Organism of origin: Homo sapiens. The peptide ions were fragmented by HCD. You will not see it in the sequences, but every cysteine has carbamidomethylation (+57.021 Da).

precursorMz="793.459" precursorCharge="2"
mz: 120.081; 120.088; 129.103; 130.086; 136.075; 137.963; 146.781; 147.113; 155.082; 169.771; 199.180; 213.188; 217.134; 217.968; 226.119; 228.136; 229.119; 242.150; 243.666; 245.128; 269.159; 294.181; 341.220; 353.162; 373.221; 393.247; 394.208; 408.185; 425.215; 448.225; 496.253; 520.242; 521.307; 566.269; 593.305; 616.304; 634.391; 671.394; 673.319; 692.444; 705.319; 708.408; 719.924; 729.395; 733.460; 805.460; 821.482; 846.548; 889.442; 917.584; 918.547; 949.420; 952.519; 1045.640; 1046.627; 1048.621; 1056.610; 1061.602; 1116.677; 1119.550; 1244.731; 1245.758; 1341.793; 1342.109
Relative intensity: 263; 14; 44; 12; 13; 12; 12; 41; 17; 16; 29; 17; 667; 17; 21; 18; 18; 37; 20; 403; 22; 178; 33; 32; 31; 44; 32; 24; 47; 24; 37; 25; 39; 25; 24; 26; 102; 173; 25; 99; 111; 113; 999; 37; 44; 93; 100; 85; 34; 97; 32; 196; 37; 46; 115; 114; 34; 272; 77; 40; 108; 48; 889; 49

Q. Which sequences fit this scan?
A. FPPGAAQALVLQVFK - 99%

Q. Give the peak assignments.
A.
120.081,imm F
129.103,y1-H2O
130.086,y1-NH3
147.113,y1
155.082,internal PG
217.134,a2
226.119,internal PGA
242.150,internal LQ
245.128,b2
294.181,y2
341.220,internal VLQ
393.247,y3
394.208,internal PPGAA
425.215,internal PGAAQ
496.253,internal PGAAQA
521.307,y4
634.391,y5
671.394,y13(2+)
719.924,y14(2+)
733.460,y6
846.548,y7
917.584,y8
952.519,b10
1045.640,y9
1116.677,y10
1244.731,y12
1341.793,y13

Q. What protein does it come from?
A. NudC domain-containing protein 3 (NUDCD3, Q8IVD9), residues 53 to 67.

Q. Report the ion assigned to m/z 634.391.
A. m/z 634.391 represents y5, namely the last 5 residues (LQVFK), charge 1+.

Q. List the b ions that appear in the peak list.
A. b2 and b10.